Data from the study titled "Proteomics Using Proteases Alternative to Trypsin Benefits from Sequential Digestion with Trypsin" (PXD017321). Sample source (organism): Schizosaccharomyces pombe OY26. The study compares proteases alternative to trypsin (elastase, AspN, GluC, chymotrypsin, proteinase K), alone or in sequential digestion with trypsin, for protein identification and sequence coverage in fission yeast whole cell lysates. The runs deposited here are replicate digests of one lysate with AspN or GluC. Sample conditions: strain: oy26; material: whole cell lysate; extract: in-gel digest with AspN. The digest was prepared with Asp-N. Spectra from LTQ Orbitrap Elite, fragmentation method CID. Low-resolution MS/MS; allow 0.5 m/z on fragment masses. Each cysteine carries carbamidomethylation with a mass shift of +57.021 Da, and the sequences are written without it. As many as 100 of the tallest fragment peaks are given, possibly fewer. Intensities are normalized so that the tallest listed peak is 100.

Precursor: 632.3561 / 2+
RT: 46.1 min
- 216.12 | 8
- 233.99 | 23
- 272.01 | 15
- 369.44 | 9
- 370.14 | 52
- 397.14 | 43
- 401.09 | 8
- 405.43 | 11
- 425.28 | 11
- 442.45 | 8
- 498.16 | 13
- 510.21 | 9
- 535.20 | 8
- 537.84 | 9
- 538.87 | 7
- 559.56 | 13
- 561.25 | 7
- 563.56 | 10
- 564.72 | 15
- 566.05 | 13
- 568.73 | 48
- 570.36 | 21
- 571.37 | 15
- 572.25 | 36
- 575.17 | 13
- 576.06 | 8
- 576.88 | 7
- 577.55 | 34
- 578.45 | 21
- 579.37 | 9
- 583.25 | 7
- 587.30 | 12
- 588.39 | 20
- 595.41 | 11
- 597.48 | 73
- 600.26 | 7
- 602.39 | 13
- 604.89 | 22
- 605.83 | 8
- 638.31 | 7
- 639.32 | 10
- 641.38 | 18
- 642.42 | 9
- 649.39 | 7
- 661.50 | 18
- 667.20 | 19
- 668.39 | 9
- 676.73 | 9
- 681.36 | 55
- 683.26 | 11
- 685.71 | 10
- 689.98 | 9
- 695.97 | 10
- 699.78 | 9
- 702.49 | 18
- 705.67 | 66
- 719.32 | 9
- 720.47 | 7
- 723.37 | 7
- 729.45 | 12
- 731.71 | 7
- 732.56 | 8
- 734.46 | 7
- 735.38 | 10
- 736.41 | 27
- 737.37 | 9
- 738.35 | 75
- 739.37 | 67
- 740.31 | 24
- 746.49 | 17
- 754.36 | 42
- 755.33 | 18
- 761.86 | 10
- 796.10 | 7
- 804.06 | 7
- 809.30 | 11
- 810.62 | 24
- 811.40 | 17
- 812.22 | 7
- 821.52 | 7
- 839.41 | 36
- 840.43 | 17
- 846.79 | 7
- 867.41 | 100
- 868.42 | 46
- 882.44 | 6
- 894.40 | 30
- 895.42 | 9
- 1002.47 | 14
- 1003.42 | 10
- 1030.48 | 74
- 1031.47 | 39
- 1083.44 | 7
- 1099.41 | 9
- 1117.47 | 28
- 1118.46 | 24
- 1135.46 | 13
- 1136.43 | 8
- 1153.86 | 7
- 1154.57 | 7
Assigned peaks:
* 233.99 = y2 +SK
* 397.14 = y3 +Y
* 510.21 = y4 +I
* 894.40 = y8
* 561.25 = y10²⁺ +AR
* 370.14 = b4
* 754.36 = b8
* 867.41 = b9 +I
* 1030.48 = b10 +Y
* 1117.47 = b11 +S
* 649.39 = b7-H2O
* 736.41 = b8-H2O
* 1099.41 = b11-H2O
* 639.32 = a7
* 737.37 = b8-H2O iso1
* 755.33 = b8 iso1
* 868.42 = b9 iso1
* 895.42 = y8 iso1
* 1031.47 = b10 iso1
* 1118.46 = b11 iso1
Possible peptides:
1. AAARPTVSIYSK (0.99)
Mods: none
Chemical formula: C56H94N16O17
Explained intensity: 32%
Cleavages seen: 6 of 11
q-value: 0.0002
From protein: Large ribosomal subunit protein uL4A (rpl402, P35679)
Protein's organism: Schizosaccharomyces pombe
Observed mass: 1262.698 Da
Stretches of unproven order: A3-R4, P5-S8